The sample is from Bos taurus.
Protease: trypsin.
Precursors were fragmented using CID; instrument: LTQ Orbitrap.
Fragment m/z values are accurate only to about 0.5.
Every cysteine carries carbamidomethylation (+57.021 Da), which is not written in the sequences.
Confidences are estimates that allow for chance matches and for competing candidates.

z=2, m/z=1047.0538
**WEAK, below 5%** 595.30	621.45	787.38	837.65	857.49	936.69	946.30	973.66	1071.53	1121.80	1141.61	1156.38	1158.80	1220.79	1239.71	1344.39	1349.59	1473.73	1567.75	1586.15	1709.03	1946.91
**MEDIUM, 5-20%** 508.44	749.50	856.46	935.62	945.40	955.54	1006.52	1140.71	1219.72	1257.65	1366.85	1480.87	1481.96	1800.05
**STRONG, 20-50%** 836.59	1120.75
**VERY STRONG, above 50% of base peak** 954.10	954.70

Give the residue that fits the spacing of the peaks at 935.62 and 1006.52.
The residue mass of alanine (A) is 71.04, which matches the gap of 70.90.

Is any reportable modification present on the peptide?
No reportable modification.

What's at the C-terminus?
Lysine (K).

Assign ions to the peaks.
508.44 y4 | 621.45 y5 | 749.50 y7 | 836.59 y8 | 935.62 y9 | 1006.52 y10 | 1120.75 y11 | 1219.72 y12 | 1366.85 y13 | 1480.87 y14 | 1709.03 y16 | 954.10 y18^2+ | 973.66 b9 | 1158.80 b11 | 1257.65 b12 | 1800.05 b18 | 595.30 b6-H2O | 856.46 b8-H2O | 1140.71 b11-H2O | 1239.71 b12-H2O | 837.65 y8 M+1 | 936.69 y9 M+1 | 1121.80 y11 M+1 | 1220.79 y12 M+1 | 1481.96 y14 M+1

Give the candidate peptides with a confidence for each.
SVPTDINFVNAVSGALDVFK
Assignment confidence: 0.99

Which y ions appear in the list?
y4, y5, y7, y8, y9, y10, y11, y12, y13, y14, y16 and y18.

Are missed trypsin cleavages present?
No site was missed.